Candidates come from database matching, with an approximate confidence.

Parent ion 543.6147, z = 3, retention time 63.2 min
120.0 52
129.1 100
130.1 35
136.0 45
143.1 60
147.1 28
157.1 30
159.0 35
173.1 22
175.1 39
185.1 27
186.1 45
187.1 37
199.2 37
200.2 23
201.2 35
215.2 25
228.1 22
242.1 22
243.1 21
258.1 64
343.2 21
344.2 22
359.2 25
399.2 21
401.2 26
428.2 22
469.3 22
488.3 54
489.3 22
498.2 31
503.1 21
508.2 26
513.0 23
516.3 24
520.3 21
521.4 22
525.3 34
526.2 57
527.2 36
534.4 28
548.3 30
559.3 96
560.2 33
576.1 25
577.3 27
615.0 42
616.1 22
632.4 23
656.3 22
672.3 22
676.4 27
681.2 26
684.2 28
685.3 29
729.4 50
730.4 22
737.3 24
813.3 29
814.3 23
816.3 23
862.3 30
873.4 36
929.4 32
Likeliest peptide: ANAGELEAGSGLAELAR, probability 99%
Modified residues: none | Theoretical neutral mass: 1627.8166 Da | Mass error: +3.5 ppm | Intensity explained: 28% | Backbone bonds with an ion: 10 of 16 | Protein match: EF-hand domain-containing protein (A0A913XUA2) | Organism: Exaiptasia diaphana
Fragment matches: y1-H2O at 157.1, y1 at 175.1, b2 at 186.1, y2-H2O at 228.1, y3 at 359.2, y9-H2O++ at 428.2, y4 at 488.3, y4 iso1 at 489.3, y5 at 559.3, y5 iso1 at 560.2, y6 at 672.3, b7 at 685.3, y7 at 729.4, y7 iso1 at 730.4, b9 at 813.3, y9 at 873.4

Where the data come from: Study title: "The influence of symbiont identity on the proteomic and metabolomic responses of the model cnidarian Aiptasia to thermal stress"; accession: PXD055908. Taxonomy: Exaiptasia diaphana. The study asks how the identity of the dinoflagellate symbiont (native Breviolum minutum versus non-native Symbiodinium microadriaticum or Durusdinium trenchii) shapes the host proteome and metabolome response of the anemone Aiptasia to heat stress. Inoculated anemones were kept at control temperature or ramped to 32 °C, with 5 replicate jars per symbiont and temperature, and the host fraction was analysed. The sample: material: host tissue fraction (symbionts removed). Proteins were cut into peptides with trypsin. Note that the data were acquired on Orbitrap Fusion Lumos with HCD fragmentation. Fragment m/z values are accurate only to about 0.5.